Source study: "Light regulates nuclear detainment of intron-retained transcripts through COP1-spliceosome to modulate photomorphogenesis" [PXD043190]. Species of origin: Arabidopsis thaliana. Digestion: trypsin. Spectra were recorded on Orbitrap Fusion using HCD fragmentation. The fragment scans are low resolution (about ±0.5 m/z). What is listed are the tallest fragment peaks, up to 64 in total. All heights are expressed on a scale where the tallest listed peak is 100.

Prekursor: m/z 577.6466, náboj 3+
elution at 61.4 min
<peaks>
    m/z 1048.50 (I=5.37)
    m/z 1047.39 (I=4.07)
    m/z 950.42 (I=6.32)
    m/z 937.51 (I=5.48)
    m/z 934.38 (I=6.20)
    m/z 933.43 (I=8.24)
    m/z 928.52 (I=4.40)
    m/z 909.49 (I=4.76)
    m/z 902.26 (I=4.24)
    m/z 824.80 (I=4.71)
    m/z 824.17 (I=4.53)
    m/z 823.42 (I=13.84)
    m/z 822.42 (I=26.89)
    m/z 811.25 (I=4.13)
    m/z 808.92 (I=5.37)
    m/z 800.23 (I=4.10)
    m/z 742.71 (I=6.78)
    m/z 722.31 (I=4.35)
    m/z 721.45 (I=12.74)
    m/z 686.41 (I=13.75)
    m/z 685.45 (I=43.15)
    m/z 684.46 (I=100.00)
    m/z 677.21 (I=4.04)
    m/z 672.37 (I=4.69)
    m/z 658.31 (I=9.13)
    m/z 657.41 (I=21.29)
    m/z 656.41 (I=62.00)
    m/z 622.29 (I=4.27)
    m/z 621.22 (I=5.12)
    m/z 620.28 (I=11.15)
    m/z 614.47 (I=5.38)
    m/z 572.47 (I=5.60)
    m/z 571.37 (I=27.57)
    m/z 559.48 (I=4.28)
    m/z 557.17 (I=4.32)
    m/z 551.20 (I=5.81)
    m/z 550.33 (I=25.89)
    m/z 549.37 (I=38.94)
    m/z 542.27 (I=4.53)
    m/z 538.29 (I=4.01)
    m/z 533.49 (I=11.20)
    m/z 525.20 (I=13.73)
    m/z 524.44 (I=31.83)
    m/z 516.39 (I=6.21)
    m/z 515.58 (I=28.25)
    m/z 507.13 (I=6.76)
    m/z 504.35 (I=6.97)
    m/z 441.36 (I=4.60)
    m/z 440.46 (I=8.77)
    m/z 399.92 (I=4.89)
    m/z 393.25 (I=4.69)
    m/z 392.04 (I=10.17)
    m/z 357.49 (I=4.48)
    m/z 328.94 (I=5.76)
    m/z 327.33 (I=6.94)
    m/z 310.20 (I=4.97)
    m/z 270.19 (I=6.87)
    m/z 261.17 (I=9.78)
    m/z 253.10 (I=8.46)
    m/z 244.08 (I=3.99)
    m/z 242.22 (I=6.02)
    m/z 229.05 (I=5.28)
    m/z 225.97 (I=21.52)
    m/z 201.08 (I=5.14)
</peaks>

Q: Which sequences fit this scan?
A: IRFPGLPQTTLDMNK (99%)

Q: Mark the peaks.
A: 261.17 (y2); 620.28 (y5); 721.45 (y6); 822.42 (y7); 950.42 (y8); 524.44 (y9²⁺); 270.19 (b2); 571.37 (b5); 684.46 (b6); 909.49 (b8); 933.43 (y8-NH3); 253.10 (b2-NH3); 242.22 (a2); 656.41 (a6); 572.47 (b5+i); 621.22 (y5+i); 685.45 (b6+i); 722.31 (y6+i); 823.42 (y7+i); 934.38 (y8-NH3+i)

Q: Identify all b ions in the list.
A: b2, b5, b6 and b8.

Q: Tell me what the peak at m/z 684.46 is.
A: m/z 684.46: b6, the first 6 residues (IRFPGL), charge 1+.

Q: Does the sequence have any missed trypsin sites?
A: 1 left uncut: after R2.